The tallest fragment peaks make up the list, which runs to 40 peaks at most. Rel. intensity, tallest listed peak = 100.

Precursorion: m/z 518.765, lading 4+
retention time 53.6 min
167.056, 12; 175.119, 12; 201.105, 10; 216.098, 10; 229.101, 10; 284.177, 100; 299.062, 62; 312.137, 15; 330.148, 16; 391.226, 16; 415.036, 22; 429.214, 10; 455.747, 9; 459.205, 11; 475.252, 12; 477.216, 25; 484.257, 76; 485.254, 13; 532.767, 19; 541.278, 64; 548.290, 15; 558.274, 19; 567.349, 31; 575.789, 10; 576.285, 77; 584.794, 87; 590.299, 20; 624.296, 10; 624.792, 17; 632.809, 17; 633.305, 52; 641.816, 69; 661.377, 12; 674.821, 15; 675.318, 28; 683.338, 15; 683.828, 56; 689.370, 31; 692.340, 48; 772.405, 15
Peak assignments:
mz,ion
284.177,y4 2+
584.794,y10 2+
576.285,b5
484.257,y8 2+
641.816,y11 2+
541.278,y9 2+
683.828,y12-NH3 2+
692.340,y12 2+
689.370,b6
567.349,y4
477.216,int PMTF
590.299,int PMTFI
558.274,b5-H2O
532.767,y9-NH3 2+
632.809,y11-H2O 2+
391.226,y6 2+
330.148,int PMT
312.137,int PMT-H2O
683.338,y12-H2O 2+
772.405,b7-H2O
548.290,a5
475.252,y8-H2O 2+
175.119,y1
661.377,a6
429.214,b4
229.101,int PM
575.789,y10-H2O 2+
201.105,int PM-CO
216.098,int TN
455.747,y7 2+
Call: VPMTFITNSNGEVDHRVR, probability 98%
Chemical formula: C88H142N28O28S
Share of listed intensity explained: 79%
Bond coverage: 11 of 17
Protein's organism: Homo sapiens
Neutral mass: 2071.031 Da

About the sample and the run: Species of origin: Homo sapiens. Recorded for this sample: strain: U2OS; extract: His10-SUMO-2 conjugate purification (denaturing). Digestion of the proteins employed trypsin. Fragmented using HCD.